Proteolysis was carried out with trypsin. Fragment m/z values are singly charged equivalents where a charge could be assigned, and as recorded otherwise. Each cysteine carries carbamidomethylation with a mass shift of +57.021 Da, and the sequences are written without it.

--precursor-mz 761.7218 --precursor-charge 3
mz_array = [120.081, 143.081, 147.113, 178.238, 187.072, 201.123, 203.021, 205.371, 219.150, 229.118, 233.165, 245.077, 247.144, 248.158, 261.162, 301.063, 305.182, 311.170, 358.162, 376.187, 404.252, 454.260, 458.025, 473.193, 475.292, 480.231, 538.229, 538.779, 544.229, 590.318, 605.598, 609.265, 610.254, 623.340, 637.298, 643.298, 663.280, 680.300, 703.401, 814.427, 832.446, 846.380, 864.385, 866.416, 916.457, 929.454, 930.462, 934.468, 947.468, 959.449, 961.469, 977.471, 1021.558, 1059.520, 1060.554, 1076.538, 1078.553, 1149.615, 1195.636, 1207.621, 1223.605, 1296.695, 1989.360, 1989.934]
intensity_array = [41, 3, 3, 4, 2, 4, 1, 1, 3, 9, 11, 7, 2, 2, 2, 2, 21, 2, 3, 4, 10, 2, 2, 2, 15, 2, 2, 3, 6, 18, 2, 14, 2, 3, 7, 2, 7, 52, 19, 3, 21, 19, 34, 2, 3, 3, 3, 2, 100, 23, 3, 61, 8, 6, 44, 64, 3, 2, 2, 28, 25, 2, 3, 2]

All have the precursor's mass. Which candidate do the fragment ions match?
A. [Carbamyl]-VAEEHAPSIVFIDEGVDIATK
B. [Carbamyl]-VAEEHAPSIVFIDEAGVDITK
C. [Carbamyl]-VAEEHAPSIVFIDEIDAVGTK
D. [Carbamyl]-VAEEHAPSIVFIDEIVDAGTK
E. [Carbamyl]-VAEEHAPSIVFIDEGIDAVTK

Option C. b and y ion matches: 15 for A, 15 for B, 19 for C, 17 for D and 15 for E.

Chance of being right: 85%
Peak annotations: 147.113 y1 | 248.158 y2 | 305.182 y3 | 404.252 y4 | 475.292 y5 | 590.318 y6 | 703.401 y7 | 832.446 y8 | 947.468 y9 | 1060.554 y10 | 1207.621 y11 | 143.081 b1 | 609.265 b5 | 680.300 b6 | 864.385 b8 | 977.471 b9 | 1076.538 b10 | 538.779 b10^2 | 1223.605 b11 | 814.427 y8-H2O | 929.454 y9-H2O | 846.380 b8-H2O | 959.449 b9-H2O | 480.231 b9-H2O^2 | 187.072 int. DA | 201.123 int. SI | 219.150 int. VF-CO | 229.118 int. ID | 233.165 int. FI-CO | 245.077 int. DE | 247.144 int. VF | 261.162 int. FI | 358.162 int. IDE | 376.187 int. FID | 120.081 imm(F) | 930.462 y9-H2O iso1